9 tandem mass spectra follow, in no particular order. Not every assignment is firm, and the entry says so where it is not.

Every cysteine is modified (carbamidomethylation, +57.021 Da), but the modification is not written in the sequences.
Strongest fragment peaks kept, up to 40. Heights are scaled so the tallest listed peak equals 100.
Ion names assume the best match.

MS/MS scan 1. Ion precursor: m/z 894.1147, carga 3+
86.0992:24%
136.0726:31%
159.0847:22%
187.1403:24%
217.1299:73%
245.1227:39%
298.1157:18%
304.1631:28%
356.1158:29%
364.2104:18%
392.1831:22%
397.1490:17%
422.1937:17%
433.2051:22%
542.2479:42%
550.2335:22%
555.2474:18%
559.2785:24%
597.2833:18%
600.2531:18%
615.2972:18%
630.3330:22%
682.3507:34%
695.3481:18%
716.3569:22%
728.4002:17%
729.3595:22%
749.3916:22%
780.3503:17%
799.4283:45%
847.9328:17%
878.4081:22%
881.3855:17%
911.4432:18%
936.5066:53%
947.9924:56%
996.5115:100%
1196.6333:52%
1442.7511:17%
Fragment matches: none made
Rank 1: unknown

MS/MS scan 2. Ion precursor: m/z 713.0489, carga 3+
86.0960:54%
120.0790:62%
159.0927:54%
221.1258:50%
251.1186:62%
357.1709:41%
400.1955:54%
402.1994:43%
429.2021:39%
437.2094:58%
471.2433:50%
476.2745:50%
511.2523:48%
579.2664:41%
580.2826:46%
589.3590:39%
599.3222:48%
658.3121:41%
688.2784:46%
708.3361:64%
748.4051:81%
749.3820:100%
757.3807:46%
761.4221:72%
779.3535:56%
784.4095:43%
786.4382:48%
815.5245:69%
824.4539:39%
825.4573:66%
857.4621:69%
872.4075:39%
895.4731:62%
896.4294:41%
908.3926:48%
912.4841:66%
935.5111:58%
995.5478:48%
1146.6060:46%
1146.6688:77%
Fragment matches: none made
Rank 1: no reliable match

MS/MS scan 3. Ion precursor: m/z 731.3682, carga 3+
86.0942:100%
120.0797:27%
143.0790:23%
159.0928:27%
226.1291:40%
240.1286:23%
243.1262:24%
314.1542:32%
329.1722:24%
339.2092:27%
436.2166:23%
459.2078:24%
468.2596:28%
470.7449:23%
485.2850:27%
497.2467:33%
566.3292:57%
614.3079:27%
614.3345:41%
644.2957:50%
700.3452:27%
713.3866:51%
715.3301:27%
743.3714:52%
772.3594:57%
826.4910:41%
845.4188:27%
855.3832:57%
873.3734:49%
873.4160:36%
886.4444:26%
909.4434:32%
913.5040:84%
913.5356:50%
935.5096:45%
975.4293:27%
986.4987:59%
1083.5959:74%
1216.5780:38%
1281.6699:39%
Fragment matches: y6 (845.4188), y7-H2O^2 (470.7449), b10-H2O (1216.5780), L/I immonium (86.0942), F immonium (120.0797)
Rank 1: APDFVPRYCKLYEHLQR
Match confidence: low, 55%
Alternative assignments: none

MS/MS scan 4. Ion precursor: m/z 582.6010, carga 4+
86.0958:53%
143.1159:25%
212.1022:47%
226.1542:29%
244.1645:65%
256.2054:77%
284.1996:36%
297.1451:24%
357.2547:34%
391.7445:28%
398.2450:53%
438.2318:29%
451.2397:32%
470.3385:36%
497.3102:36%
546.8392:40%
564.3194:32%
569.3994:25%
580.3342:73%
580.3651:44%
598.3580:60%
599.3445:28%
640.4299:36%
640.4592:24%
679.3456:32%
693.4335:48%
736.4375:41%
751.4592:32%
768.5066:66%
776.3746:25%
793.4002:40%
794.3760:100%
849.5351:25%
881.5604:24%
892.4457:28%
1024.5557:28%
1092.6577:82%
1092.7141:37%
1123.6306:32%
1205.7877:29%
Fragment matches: none made
Rank 1: no peptide assigned

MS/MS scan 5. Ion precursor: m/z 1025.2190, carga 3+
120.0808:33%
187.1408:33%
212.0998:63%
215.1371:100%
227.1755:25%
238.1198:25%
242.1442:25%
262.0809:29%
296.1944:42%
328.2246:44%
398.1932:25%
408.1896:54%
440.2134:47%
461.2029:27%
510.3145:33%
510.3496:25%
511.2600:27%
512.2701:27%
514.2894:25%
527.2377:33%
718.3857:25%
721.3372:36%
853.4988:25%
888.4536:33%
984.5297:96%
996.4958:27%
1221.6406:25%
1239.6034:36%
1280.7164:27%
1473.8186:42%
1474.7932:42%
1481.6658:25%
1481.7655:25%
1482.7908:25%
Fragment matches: none made
Rank 1: no confident match

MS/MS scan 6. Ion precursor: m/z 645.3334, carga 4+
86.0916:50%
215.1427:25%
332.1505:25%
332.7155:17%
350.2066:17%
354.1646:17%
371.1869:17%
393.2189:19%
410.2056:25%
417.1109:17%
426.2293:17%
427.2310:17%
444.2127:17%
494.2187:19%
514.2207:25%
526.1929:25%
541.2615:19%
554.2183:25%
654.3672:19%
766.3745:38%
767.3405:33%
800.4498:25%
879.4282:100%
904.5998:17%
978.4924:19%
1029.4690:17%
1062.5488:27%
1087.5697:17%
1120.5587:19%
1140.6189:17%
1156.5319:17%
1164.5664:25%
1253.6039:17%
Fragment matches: none made
Rank 1: unknown

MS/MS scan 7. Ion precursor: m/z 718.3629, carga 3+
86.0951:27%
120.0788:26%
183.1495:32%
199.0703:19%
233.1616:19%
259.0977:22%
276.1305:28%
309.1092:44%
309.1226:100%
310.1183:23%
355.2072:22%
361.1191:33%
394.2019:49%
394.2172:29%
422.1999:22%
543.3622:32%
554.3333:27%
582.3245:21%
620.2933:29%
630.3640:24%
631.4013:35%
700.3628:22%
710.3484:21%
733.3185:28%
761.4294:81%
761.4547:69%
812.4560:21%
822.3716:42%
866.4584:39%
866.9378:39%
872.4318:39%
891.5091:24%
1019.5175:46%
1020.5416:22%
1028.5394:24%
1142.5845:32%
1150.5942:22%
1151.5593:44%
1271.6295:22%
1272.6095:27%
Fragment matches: none made
Rank 1: not identified

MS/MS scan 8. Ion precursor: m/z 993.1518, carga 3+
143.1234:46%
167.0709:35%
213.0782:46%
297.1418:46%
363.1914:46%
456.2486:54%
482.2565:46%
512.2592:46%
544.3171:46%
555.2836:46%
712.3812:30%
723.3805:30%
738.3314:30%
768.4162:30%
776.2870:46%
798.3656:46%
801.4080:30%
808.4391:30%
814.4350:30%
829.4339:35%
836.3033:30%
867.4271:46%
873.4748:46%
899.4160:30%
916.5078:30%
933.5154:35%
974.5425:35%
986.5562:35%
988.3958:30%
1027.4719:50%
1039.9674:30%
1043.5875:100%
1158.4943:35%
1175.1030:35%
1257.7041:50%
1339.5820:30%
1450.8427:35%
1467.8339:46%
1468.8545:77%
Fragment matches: none made
Rank 1: no reliable match

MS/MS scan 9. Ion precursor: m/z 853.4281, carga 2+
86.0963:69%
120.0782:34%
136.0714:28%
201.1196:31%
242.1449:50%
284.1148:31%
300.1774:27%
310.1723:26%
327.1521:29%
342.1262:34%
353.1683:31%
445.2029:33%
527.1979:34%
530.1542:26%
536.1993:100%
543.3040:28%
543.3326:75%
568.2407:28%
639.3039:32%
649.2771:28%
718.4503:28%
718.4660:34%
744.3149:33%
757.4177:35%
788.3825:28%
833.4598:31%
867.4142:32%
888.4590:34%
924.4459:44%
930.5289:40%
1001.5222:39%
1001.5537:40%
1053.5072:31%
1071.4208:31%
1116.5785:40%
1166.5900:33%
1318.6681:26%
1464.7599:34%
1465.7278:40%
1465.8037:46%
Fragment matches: y2 (310.1723), y5 (639.3039), y7 (867.4142), y12 (1464.7599), y13-NH3^2 (788.3825), L/I immonium (86.0963)
Rank 1: LQGWQLIDLAEEYK
Match confidence: very low, 30%
Alternative assignments: none

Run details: Species: Homo sapiens. Shotgun proteome profiling of a human induced pluripotent stem cell line using a long monolithic silica C18 column without prefractionation. Replicate injections were measured to build a protein database; no experimental comparison is designed. For digestion, trypsin was used. Instrument | TripleTOF 5600.